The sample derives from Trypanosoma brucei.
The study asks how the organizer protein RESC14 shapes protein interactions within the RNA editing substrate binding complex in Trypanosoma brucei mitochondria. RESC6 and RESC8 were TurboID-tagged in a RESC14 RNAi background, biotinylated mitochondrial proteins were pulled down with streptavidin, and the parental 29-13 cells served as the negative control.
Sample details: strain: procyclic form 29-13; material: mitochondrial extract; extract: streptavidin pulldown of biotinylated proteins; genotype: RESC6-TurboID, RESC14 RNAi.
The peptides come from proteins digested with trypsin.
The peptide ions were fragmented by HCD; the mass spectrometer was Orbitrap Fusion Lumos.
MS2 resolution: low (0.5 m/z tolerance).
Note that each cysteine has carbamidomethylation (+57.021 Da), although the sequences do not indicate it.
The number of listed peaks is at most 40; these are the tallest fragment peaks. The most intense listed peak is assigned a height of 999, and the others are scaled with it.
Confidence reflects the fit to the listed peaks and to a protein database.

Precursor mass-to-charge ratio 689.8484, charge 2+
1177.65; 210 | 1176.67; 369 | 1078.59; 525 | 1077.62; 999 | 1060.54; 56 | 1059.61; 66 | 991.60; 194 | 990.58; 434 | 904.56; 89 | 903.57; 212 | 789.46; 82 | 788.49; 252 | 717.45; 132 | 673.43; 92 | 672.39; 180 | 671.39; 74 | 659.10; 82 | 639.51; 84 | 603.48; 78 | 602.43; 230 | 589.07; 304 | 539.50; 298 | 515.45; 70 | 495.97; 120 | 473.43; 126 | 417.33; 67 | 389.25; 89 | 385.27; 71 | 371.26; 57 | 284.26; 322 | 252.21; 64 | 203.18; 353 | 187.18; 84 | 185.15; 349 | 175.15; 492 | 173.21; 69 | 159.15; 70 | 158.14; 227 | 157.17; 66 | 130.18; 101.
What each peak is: 473.43: y4 | 602.43: y5 | 717.45: y6 | 788.49: y7 | 903.57: y8 | 990.58: y9 | 495.97: y9 2+ | 1077.62: y10 | 539.50: y10 2+ | 1176.67: y11 | 589.07: y11 2+ | 639.51: y12 2+ | 203.18: b2 | 389.25: b4 | 157.17: y1-H2O | 158.14: y1-NH3 | 1059.61: y10-H2O | 185.15: b2-H2O | 284.26: b3-H2O | 371.26: b4-H2O | 175.15: y1 or a2 | 603.48: y5 M+1 | 789.46: y7 M+1 | 904.56: y8 M+1 | 991.60: y9 M+1 | 1078.59: y10 M+1 | 1177.65: y11 M+1
Candidates:
* TTVSSDADEGLKR: 99%
Chemical formula: C55H95N17O24; Calculated mass: 1377.6736 Da; Precursor error: +6.3 ppm; Explained intensity: 86%; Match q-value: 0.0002; Organism: Trypanosoma brucei